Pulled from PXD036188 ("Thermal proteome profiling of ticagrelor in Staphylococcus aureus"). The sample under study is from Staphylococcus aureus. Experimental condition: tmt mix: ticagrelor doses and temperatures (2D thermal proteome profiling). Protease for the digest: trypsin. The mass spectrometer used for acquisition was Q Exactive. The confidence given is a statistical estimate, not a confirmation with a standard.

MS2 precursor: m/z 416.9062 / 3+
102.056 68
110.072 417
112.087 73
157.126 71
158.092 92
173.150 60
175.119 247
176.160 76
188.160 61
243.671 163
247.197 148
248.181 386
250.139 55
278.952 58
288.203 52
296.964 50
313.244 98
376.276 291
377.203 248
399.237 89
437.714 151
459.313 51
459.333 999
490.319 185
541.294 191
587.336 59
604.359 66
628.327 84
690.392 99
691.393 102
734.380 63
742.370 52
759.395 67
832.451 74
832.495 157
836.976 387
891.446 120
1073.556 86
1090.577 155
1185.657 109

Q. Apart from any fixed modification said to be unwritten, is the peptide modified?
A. Yes. Modification list: a TMT 6/10/11-plex tag on the N-terminus and a TMT 6/10/11-plex tag on K7.

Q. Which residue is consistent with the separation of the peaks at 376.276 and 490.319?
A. Subtraction gives 114.043, which matches the residue mass of asparagine (N) (114.043).

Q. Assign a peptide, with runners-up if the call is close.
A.
- (tmt)-RGDSNNK(tmt), 0.99

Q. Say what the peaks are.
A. {"y1": 376.276, "b3-NH3": 541.294, "y2": 490.319, "y4": 691.393, "b4-NH3": 628.327, "imm(R-NH3)": 112.087, "b5": 759.395, "y3": 604.359, "y3-NH3": 587.336, "b5-NH3": 742.370}

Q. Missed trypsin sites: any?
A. 1, namely after R1.

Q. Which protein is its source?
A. Threonine--tRNA ligase (thrS, P67584), residues 206 to 212.